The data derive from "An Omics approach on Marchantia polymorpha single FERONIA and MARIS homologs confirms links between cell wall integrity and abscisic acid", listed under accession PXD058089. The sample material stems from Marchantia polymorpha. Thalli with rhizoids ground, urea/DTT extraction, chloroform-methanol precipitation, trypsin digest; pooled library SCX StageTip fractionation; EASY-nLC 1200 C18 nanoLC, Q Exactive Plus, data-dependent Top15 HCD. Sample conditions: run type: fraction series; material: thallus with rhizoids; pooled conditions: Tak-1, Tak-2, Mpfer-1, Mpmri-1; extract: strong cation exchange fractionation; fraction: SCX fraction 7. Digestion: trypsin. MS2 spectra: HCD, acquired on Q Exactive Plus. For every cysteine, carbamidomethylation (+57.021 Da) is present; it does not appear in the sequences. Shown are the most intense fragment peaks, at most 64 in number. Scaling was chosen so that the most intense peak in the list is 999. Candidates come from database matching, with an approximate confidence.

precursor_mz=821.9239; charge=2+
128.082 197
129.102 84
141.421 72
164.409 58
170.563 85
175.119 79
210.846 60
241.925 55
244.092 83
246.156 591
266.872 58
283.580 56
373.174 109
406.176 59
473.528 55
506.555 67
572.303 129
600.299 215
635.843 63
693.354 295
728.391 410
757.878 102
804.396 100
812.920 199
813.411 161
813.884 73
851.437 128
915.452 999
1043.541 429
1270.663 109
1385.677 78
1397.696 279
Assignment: KEDQVKPESIQDAR
Assignment confidence: 99%
Monoisotopic mass: 1641.8322 Da
Precursor mass error: +0.6 ppm
Neutral mass: 1641.833 Da
Explained peaks:
- 175.119: y1+
- 244.092: internal DQ
- 246.156: y2+
- 373.174: b3+
- 572.303: a5+
- 600.299: b5+
- 635.843: y11++
- 693.354: y12++
- 728.391: b6+
- 757.878: y13++
- 812.920: precursor-H2O++
- 813.411: precursor-NH3++
- 915.452: y8+
- 1043.541: y9+
- 1270.663: y11+
- 1385.677: y12+
- 1397.696: b12+